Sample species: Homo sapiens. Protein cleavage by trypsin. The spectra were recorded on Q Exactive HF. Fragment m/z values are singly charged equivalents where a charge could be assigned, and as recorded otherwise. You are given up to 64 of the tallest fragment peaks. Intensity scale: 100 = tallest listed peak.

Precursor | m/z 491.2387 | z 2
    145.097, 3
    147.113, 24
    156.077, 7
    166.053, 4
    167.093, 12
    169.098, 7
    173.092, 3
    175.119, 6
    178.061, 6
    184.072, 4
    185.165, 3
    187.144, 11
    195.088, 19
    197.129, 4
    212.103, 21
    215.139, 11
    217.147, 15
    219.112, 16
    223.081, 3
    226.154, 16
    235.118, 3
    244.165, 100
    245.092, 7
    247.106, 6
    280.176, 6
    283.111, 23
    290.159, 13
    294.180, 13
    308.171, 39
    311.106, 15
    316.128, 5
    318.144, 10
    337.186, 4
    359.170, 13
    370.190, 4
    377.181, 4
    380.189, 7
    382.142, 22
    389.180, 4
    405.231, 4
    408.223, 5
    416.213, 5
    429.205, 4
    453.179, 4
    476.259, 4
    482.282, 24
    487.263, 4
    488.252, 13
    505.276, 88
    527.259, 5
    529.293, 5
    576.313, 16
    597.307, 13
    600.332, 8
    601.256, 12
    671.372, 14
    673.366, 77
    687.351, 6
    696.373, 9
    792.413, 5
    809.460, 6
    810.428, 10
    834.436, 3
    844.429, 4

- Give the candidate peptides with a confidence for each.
  M(+15.99)YAALGDPK
How sure: 99%

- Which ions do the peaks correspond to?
  * 147.11 = y(1)
* 244.17 = y(2)
* 416.21 = y(4)
* 529.29 = y(5)
* 600.33 = y(6)
* 671.37 = y(7)
* 834.44 = y(8)
* 311.11 = b(2)
* 382.14 = b(3)
* 453.18 = b(4)
* 226.15 = y(2)-H2O
* 247.11 = b(2)-CH4SO
* 318.14 = b(3)-CH4SO
* 389.18 = b(4)-CH4SO
* 283.11 = a(2)

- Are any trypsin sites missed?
  Count: 0.